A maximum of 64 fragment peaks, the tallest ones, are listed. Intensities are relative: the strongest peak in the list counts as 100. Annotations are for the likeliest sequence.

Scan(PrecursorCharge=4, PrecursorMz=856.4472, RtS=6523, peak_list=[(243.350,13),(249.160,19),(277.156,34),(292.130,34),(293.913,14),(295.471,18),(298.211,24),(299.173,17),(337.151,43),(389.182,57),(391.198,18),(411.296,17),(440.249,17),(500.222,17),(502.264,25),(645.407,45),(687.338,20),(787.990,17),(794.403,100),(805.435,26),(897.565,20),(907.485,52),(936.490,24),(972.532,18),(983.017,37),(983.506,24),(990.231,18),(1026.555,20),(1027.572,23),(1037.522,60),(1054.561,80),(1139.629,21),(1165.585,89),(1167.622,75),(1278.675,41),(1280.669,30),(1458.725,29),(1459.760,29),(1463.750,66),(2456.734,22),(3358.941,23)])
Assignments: 298.211 (y2 +LR[Label:13C(6)15N(4)]); 411.296 (y3 +I); 645.407 (y5 +PH); 805.435 (y6 +C[Carbamidomethyl]); 936.490 (y7 +M); 1037.522 (y8 +T); 1165.585 (y9 +Q); 1278.675 (y10 +I); 1463.750 (y12 +NA); 983.017 (y16++); 794.403 (b7); 907.485 (b8 +L); 1054.561 (b9 +F); 1167.622 (b10 +L); 1026.555 (a9); 249.160 (internal-LY-CO); 277.156 (internal-LY); 292.130 (internal-YQ); 299.173 (internal-LNA); 389.182 (internal-YQP); 391.198 (internal-YLN); 502.264 (internal-LYQP)
Top hit: GR[Label:13C(6)15N(4)]DNIIDLFLYQPQYLNAIQTMC[Carbamidomethyl]PHILR[Label:13C(6)15N(4)]
Match confidence: very high, 99%
PTMs: a heavy SILAC label on R2, carbamidomethylation on C23 and a heavy SILAC label on R28
Formula: C141[13C]12H240N34[15N]8O42S2
Intensity explained: 70%
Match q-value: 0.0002
From protein: Eukaryotic translation initiation factor 3 subunit E (EIF3E, P60228)
Protein's organism: Homo sapiens

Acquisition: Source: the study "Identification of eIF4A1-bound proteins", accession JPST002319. Sample species: Homo sapiens. SILAC labelling (light naive, heavy SBP-eIF4A1); streptavidin pulldown from lysates; pulldowns pooled; LC-MS/MS on Q Exactive. Conditions of this sample: strain: HEK293; material: cells; extract: streptavidin pulldown; silac mix: light naive cells vs heavy SBP-tagged eIF4A1-expressing cells. The protease here was trypsin. Measurements were performed with Q Exactive as the instrument.